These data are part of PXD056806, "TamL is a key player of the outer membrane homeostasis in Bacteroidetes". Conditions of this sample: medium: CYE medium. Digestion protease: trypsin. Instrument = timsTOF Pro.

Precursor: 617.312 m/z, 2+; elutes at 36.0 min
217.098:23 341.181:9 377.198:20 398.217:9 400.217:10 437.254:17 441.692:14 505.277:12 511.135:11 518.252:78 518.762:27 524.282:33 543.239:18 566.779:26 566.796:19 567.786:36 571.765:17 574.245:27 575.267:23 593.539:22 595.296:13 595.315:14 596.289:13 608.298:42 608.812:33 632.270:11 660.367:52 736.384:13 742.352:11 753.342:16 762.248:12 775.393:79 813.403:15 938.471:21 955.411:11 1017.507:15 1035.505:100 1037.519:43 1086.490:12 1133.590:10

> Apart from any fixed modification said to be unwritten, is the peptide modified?
Yes, deamidation on N5.

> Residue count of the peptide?
The peptide has 11 residues.

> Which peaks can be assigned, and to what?
518.252 y9(2+), 566.779 y10(2+), 574.245 b5, 608.298 prec-H2O(2+), 660.367 y6, 775.393 y7, 938.471 y8, 1017.507 y9-H2O, 1035.505 y9

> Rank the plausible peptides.
1) TPPYN[Deamidated]GTLVDR (very strong)